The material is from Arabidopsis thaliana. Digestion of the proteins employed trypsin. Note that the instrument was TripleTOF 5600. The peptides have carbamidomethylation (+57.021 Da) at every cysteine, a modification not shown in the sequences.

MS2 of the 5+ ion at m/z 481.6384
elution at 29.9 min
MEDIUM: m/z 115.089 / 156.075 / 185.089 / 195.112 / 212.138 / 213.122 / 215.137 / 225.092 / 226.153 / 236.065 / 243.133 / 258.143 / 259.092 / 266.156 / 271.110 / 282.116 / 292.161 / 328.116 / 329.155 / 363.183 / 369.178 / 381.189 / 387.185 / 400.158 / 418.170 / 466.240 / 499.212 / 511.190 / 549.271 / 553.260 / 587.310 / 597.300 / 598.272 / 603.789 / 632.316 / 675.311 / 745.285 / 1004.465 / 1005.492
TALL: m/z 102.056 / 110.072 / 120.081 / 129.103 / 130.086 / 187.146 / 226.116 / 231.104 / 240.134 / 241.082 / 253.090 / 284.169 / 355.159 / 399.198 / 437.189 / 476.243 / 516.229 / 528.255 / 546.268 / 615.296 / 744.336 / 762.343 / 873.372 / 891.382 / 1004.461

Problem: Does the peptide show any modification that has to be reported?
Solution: Nope.

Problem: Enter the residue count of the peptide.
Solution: Number of residues: 20.

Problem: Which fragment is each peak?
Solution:
284.169 → y2 +HK
399.198 → y3 +D
546.268 → y4 +F
675.311 → y5 +E
762.343 → y6 +S
891.382 → y7 +E
1004.465 → y8 +L
553.260 → y9^2+ +T
369.178 → y9^3+
603.789 → y10^2+ +T
597.300 → y15^3+
258.143 → b2 +KE
387.185 → b3 +E
516.229 → b4 +E
615.296 → b5 +V
549.271 → b9^2+
129.103 → y1-18
130.086 → y1-17
381.189 → y3-18
528.255 → y4-18
329.155 → y5-18^2+
744.336 → y6-18
873.372 → y7-18
437.189 → y7-18^2+
240.134 → b2-18
185.089 → b3-18^2+
499.212 → b4-17
598.272 → b5-17
476.243 → b8-17^2+
187.146 → int(TL-28)
215.137 → int(TL)
226.116 → int(PQ)
226.153 → int(KP)
241.082 → int(EE-18)
243.133 → int(LE)
253.090 → int(DH)
259.092 → int(EE)
355.159 → int(PQE)
400.158 → int(FDH)
102.056 → E immonium
110.072 → H immonium
120.081 → F immonium

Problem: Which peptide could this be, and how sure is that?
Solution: KEEEVKPQETTTLESEFDHK
P(correct): 99%

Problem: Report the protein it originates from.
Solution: Dehydrin COR47 (COR47, P31168), residues 41 to 60 (shared; other genes: 1).